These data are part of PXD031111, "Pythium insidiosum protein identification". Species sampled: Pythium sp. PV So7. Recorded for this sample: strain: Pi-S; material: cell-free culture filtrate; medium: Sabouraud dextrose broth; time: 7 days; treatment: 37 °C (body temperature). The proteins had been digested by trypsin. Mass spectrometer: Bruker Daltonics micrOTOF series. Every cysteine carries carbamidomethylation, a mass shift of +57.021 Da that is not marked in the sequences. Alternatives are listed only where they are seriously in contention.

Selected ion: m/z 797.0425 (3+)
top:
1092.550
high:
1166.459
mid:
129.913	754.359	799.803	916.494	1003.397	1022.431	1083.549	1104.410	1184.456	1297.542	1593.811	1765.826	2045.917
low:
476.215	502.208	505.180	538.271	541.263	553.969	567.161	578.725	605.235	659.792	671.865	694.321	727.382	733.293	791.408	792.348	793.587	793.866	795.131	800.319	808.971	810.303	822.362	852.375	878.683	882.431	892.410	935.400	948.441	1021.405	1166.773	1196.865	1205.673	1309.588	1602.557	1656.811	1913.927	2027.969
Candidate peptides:
#1 ACLMEGASNSYIPLQFMNSQK: fairly high, 90%
Modifications: only the fixed ones | From protein: Peroxisomal ATPase PEX1 (P43SY_009144, A0AAD5M3G1) | Protein positions: 141-161 | Precursor neutral mass: 2388.106 Da | Residues whose order the peaks leave open: A1-M4, G6-A7, S8-S10, P13-L14, F16-K21
Assignments: 1092.550 [y9], 1166.459 [b11-18], 1184.456 [b11], 1297.542 [b12], 1003.397 [b10-18], 754.359 [y6], 1765.826 [b16-17], 1656.811 [y14], 882.431 [y7], 605.235 [b5], 1913.927 [y17], 733.293 [b7], 538.271 [y9-17^2+], 948.441 [y17-18^2+], 1021.405 [b10]